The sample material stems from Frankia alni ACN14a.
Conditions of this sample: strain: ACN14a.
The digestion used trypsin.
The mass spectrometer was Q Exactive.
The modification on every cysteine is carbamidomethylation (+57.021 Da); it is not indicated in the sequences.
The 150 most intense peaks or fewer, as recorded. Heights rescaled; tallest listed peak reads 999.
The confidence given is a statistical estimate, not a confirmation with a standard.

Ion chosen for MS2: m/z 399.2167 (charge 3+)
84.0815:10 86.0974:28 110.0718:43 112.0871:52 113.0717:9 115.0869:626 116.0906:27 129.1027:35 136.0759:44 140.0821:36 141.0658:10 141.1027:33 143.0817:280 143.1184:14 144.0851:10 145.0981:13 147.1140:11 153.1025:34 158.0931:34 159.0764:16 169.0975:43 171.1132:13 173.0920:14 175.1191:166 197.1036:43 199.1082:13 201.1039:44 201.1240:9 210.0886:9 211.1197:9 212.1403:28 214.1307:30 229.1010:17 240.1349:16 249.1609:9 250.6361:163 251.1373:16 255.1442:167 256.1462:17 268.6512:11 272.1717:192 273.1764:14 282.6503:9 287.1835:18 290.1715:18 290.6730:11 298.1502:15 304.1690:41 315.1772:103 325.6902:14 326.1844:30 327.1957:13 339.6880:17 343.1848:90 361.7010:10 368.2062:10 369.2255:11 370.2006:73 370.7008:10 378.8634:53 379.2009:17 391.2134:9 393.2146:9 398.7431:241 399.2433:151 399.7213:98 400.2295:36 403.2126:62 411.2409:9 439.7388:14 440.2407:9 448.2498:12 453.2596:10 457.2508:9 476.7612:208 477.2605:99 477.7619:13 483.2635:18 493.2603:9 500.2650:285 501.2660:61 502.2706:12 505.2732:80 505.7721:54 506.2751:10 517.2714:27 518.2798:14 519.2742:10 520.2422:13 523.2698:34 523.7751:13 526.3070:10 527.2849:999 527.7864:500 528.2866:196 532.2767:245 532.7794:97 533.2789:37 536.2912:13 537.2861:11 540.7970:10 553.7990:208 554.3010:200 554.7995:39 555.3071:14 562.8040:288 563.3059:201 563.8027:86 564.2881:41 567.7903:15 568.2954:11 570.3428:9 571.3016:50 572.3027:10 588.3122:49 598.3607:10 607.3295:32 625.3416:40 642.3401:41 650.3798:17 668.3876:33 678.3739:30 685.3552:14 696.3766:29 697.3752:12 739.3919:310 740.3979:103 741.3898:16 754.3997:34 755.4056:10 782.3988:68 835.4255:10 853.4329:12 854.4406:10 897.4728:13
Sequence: AATGRPAAPMPR
Confidence in the match: very high, 99%
Modified residues: none; Error: -0.7 ppm; Explained intensity: 74%; Bond coverage: 11 of 11; Protein: Esterase (FRAAL3585, Q0RJT2); Species: Frankia alni; Order not shown by the fragments: none
Fragment assignments: 527.2849 y10(2+), 115.0869 a2, 527.7864 y10(2+) isotope, 739.3919 y7, 562.8040 y11(2+), 500.2650 y4, 143.0817 b2, 476.7612 y9(2+), 553.7990 y11-H2O(2+), 563.3059 y11(2+) isotope, 554.3010 y11-H2O(2+) isotope, 528.2866 y10(2+) 2nd isotope, 272.1717 y2, 255.1442 y2-NH3, 175.1191 y1, 250.6361 y4(2+), 315.1772 internal TGR, 740.3979 y7 isotope, 477.2605 y9(2+) isotope, 563.8027 y11(2+) 2nd isotope, 370.2006 y7(2+), 403.2126 y3, 501.2660 y4 isotope, 112.0871 Imm-R-NH3, 571.3016 y5, 201.1039 internal PM-CO, 169.0975 internal PA, 642.3401 y6, 304.1690 b7-H2O(2+), 625.3416 b7, 554.7995 y11-H2O(2+) 2nd isotope, 158.0931 y1-NH3, 141.1027 internal PA-CO, 668.3876 a8, 607.3295 b7-H2O, 678.3739 b8-H2O, 214.1307 internal GR, 696.3766 b8, 116.0906 a2 isotope, 339.6880 b8-H2O(2+), 229.1010 internal PM, 256.1462 y2-NH3 isotope, 251.1373 y4(2+) isotope, 240.1349 internal PAA, 159.0764 internal TG, 439.7388 y8-NH3(2+), 173.0920 internal AT, 273.1764 y2 isotope, 477.7619 y9(2+) 2nd isotope, 536.2912 b6-H2O, 145.0981 internal AT-CO, 448.2498 y8(2+), 502.2706 y4 2nd isotope, 697.3752 b8 isotope, 268.6512 b6-H2O(2+), 370.7008 y7(2+) isotope, 144.0851 b2 isotope, 572.3027 y5 isotope, 141.0658 internal TG-H2O, 393.2146 precursor-H2O(3+), 457.2508 b5, 440.2407 y8-NH3(2+) isotope